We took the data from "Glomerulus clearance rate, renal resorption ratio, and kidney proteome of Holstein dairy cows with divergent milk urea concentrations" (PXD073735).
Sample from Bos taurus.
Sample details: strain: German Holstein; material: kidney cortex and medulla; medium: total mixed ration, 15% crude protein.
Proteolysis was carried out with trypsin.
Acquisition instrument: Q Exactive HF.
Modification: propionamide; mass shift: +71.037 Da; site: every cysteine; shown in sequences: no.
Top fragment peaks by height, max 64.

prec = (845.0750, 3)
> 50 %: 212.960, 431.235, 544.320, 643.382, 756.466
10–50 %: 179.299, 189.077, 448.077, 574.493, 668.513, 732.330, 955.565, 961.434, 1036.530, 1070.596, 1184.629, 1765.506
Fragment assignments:
| m/z | ion |
|---|---|
| 431.235 | y(3) |
| 544.320 | y(4) |
| 643.382 | y(5) |
| 732.330 | b(6) |
| 756.466 | y(6) |
| 955.565 | y(8) |
| 961.434 | b(8) |
| 1070.596 | y(9) |
| 1184.629 | y(10) |
Ranked matches: {"EREM[Oxidation]VATQQEMNDAQLVLQQR": "good"}
Modifications: oxidation on M4
Formula: C102H173N33O38S2
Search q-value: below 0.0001
Protein match: NADH dehydrogenase [ubiquinone] 1 beta subcomplex subunit 7 (NDUFB7, Q02368)
Protein positions: 36-56
Residues the ladder does not order: E1-A6, T7-Q8, Q9-M11, A14-Q15, Q19-R21